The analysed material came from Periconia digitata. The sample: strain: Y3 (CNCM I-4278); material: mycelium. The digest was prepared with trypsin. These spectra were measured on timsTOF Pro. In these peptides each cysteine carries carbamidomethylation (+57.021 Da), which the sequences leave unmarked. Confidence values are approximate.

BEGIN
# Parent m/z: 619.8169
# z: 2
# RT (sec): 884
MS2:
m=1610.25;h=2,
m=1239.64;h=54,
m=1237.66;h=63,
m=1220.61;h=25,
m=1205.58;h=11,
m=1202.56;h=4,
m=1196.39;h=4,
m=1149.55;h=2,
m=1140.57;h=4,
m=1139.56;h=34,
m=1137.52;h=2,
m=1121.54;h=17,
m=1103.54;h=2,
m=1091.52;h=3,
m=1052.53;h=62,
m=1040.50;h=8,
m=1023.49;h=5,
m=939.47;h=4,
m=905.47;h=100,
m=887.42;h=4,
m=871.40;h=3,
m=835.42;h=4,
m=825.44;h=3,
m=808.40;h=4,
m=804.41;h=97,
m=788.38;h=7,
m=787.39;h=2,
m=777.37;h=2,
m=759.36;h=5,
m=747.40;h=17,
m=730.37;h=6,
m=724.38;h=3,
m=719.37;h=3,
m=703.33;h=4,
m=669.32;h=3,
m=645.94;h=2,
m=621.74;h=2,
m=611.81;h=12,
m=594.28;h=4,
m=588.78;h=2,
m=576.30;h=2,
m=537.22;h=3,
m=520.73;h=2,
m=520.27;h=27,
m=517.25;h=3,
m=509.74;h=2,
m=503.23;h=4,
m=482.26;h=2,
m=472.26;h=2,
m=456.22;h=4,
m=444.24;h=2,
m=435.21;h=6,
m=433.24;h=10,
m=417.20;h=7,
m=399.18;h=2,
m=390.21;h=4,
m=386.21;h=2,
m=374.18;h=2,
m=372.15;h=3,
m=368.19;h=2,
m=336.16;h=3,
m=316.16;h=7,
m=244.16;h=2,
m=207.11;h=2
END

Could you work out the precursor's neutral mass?
Result 1237.619 Da; calc: (m/z − 1.00728) × 2.

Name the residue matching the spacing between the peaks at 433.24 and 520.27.
Gap: 87.03 | Match: serine (S) | Residue mass: 87.03

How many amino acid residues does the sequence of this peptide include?
It has 12 residues.

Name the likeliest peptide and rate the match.
VSFTGQVSTGQK
Reliability: confident

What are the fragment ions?
316.16: b3-18; 417.20: b4-18; 433.24: y4; 435.21: b4; 444.24: y9-18^2+; 520.27: y5; 719.37: b7; 730.37: y7-17; 747.40: y7; 787.39: y8-17; 788.38: b8-18; 804.41: y8; 905.47: y9; 1052.53: y10; 1121.54: y11-18; 1139.56: y11